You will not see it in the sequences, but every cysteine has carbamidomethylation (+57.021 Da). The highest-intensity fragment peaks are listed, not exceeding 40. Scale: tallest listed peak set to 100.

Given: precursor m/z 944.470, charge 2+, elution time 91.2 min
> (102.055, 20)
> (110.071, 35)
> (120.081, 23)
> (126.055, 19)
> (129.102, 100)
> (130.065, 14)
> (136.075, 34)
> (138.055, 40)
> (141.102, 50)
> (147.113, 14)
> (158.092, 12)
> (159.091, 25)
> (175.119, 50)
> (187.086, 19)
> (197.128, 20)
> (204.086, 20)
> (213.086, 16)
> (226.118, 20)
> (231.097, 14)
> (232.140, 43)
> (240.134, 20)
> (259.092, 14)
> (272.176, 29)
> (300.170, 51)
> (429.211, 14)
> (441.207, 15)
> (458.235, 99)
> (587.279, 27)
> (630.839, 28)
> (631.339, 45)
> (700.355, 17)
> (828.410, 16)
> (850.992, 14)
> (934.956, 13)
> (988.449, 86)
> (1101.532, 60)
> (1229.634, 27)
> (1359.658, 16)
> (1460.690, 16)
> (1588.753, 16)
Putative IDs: {"LWETEKICQLEPEGR": "high, 99%"}
Mods: only the fixed ones | Molecular formula: C82H130N22O27S | Share of listed intensity explained: 53% | From protein: Nesprin-3 (SYNE3, Q6ZMZ3) | Residues: 44-58 | Species: Homo sapiens | Measured neutral mass: 1886.925 Da | Order not shown by the fragments: L1-W2, T4-E5, P12-E13
Peak annotations:
175.119 → y1
232.140 → y2
458.235 → y4
587.279 → y5
700.355 → y6
828.410 → y7
988.449 → y8
1101.532 → y9
1229.634 → y10
1588.753 → y13
300.170 → b2
429.211 → b3
158.092 → y1-NH3
441.207 → y4-NH3
272.176 → a2
213.086 → int. ET-H2O
231.097 → int. ET
102.055 → E immonium
159.091 → W immonium

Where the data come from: Taxonomy: Homo sapiens. Experimental condition: material: peripheral blood mononuclear cells; treatment: inflammatory stimulation; extract: nuclear proteins; method: Q Exactive LC-MS/MS. The digesting enzyme was trypsin. The method of fragmentation was HCD.